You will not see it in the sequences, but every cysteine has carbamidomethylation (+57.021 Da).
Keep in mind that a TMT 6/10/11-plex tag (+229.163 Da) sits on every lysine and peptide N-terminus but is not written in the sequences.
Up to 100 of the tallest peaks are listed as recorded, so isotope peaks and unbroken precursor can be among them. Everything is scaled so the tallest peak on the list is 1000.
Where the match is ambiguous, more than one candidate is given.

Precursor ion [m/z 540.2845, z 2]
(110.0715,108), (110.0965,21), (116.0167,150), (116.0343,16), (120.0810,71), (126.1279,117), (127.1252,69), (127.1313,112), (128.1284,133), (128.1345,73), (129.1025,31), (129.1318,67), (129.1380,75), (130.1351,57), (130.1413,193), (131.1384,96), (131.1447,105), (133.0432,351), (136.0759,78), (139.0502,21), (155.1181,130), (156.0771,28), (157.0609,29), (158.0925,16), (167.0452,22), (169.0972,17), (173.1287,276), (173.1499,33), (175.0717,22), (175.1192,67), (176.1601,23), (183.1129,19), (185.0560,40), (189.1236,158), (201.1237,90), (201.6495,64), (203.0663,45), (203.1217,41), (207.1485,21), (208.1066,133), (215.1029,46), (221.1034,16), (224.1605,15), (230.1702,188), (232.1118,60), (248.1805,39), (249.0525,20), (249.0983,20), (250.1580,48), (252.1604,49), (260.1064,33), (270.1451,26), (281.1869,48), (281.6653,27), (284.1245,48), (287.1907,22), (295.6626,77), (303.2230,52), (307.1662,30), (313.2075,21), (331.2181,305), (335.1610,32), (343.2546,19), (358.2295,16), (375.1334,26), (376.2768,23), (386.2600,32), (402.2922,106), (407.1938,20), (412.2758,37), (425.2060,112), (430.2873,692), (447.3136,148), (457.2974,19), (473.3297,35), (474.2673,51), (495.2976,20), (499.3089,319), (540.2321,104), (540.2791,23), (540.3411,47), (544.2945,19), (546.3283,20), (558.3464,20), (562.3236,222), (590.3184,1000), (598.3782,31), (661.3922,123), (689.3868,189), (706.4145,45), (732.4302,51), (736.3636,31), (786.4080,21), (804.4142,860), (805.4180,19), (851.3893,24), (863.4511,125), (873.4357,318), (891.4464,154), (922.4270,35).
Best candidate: TVCVDSLG
P(correct): 0.95
Calculated monoisotopic mass: 1078.5532 Da
Precursor error: +1.2 ppm
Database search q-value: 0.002
Species: Drosophila melanogaster
Measured neutral mass: 1078.554 Da
Order not shown by the fragments: L7-G8
Peak assignments:
- tag reporter, 126.1279
- tag reporter, 127.1252
- tag reporter, 127.1313
- tag reporter, 128.1284
- tag reporter, 128.1345
- tag reporter, 129.1318
- tag reporter, 129.1380
- tag reporter, 130.1351
- tag reporter, 130.1413
- tag reporter, 131.1384
- tag reporter, 131.1447
- C(cam) immonium, 133.0432
- int(SL-CO), 173.1287
- int(DS-CO), 175.0717
- int(SL-H2O), 183.1129
- int(DS-H2O), 185.0560
- y2, 189.1236
- int(SL), 201.1237
- int(DS), 203.0663
- int(VD), 215.1029
- tag ion, 230.1702
- int(VC-CO), 232.1118
- int(VC), 260.1064
- a1, 303.2230
- b1, 331.2181
- int(CVD), 375.1334
- a2, 402.2922
- b2-H2O, 412.2758
- b2, 430.2873
- a3, 562.3236
- b3, 590.3184
- a4, 661.3922
- b4, 689.3868
- b5-H2O, 786.4080
- b5, 804.4142
- b5 13C, 805.4180
- a6, 863.4511
- b6-H2O, 873.4357
- b6, 891.4464

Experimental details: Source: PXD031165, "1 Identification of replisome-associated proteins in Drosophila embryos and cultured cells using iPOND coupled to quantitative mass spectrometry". Species sampled: Drosophila melanogaster. Conditions of this sample: extract: iPOND streptavidin pull-down of EdU-labelled nascent chromatin; multiplexed conditions: EdU pulse and thymidine chase replicates. Proteolysis was carried out with trypsin. Fragmentation: HCD.